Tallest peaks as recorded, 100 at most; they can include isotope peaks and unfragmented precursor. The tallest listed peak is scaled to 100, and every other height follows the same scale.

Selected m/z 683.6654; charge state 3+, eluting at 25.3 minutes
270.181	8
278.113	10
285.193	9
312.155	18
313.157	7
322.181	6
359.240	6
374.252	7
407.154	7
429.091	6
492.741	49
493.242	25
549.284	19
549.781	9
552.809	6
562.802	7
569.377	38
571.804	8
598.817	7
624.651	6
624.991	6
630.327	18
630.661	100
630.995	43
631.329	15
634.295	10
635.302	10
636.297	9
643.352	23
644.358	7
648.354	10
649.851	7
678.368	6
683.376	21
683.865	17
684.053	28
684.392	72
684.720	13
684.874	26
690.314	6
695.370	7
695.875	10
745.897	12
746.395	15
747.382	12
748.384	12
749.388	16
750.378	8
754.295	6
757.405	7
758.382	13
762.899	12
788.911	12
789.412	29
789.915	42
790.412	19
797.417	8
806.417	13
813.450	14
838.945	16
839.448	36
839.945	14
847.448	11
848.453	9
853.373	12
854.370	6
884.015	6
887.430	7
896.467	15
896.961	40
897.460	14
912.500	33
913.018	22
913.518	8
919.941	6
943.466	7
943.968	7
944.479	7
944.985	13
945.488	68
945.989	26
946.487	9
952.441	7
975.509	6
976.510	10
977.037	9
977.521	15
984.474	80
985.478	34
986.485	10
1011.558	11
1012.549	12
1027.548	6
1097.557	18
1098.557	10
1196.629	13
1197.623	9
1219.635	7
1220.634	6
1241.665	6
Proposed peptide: YGGEEFAVVLPEDGPDKAR, probability 99%
PTMs: none
Calculated monoisotopic mass: 2047.9851 Da
Explained intensity: 26%
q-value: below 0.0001
Residues the ladder does not order: F6-A7, G14-D16, K17-R19
Ion assignments: 374.252: y3+; 643.352: y6+; 322.181: y6++; 758.382: y7+; 887.430: y8+; 984.474: y9+; 492.741: y9++; 1097.557: y10+; 549.284: y10++; 1196.629: y11+; 598.817: y11++; 648.354: y12++; 757.405: y14++; 943.466: y18++; 278.113: b3+; 407.154: b4+; 853.373: b8+; 952.441: b9+; 270.181: int AVV; 493.242: y9++ M+1; 549.781: y10++ M+1; 644.358: y6+ M+1; 854.370: b8+ M+1; 943.968: y18++ M+1; 985.478: y9+ M+1; 986.485: y9+ M+2; 1098.557: y10+ M+1; 1197.623: y11+ M+1

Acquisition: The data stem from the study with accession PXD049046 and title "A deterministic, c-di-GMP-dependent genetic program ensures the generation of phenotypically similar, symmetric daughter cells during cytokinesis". Derived from Myxococcus xanthus. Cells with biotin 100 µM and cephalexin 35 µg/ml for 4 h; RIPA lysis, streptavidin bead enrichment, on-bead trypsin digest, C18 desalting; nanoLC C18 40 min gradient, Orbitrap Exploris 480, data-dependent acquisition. Sample conditions: material: cells; treatment: biotin 100 µM and cephalexin 35 µg/ml; time: 4 h; medium: 1% CTT liquid medium; extract: streptavidin enrichment of biotinylated proteins, on-bead tryptic digest. Digest: trypsin. Setup: Orbitrap Exploris 480, HCD.